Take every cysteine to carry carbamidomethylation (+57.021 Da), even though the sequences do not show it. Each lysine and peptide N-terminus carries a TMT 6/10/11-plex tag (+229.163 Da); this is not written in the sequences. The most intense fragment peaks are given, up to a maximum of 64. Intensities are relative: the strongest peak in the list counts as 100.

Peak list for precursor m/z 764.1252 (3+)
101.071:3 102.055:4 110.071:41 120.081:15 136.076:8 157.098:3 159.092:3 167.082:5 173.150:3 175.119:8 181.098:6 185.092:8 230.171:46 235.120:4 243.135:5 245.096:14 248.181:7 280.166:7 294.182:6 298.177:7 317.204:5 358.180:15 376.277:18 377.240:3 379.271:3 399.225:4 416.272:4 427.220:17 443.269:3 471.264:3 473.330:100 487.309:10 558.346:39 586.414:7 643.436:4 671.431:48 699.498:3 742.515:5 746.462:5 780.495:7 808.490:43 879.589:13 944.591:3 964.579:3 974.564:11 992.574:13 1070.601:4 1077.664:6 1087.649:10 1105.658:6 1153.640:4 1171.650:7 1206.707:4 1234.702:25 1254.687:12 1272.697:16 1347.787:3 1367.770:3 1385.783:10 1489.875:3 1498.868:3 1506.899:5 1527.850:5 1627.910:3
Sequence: SVAAIHPSLEIPM[Oxidation]LIPK
Match confidence: near certain
Also possible: nothing close
Modified residues: oxidation on M13
Chemical formula: C100[13C]8H182N22[15N]2O27S
Theoretical neutral mass: 2289.3536 Da
Error: +0.1 ppm
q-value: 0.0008
Protein's organism: Homo sapiens
Annotation:
101.071 3 ?
102.055 4 E immonium
110.071 41 H immonium
120.081 15 ?
136.076 8 ?
157.098 3 int PS-CO
159.092 3 ?
167.082 5 int PS-H2O
173.150 3 ?
175.119 8 ?
181.098 6 ?
185.092 8 int PS
230.171 46 intact tag
235.120 4 int HP
243.135 5 int LE
245.096 14 int PM[Oxidation]
248.181 7 ?
280.166 7 int PSL-H2O
294.182 6 ?
298.177 7 int PSL
317.204 5 b1
358.180 15 int IPM[Oxidation]
376.277 18 y1
377.240 3 ?
379.271 3 ?
399.225 4 ?
416.272 4 b2
427.220 17 int PSLE
443.269 3 ?
471.264 3 int IPM[Oxidation]L
473.330 100 y2
487.309 10 b3
558.346 39 b4
586.414 7 y3
643.436 4 a5
671.431 48 b5
699.498 3 y4
742.515 5 ?
746.462 5 ?
780.495 7 a6
808.490 43 b6
879.589 13 y6-CH4SO
944.591 3 ?
964.579 3 a8
974.564 11 b8-H2O
992.574 13 b8
1070.601 4 ?
1077.664 6 a9
1087.649 10 b9-H2O
1105.658 6 b9
1153.640 4 ?
1171.650 7 ?
1206.707 4 a10
1234.702 25 b10
1254.687 12 ?
1272.697 16 ?
1347.787 3 b11
1367.770 3 ?
1385.783 10 ?
1489.875 3 ?
1498.868 3 ?
1506.899 5 ?
1527.850 5 ?
1627.910 3 ?

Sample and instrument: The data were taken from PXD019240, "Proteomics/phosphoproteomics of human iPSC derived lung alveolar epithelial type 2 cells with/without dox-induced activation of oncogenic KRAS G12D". The sample was obtained from Homo sapiens. Conditions of this sample: strain: iPSC line with NKX2-1 GFP and SFTPC tdTomato reporters; material: iPSC-derived alveolar epithelial type 2 cells; genotype: doxycycline-inducible KRAS G12D in AAVS1; extract: whole proteome; tmt mix: doxycycline vs vehicle. Proteins were cut into peptides with trypsin. Instrument = Q Exactive HF-X. Fragment peaks have been charge-reduced to 1+ wherever their charge could be determined.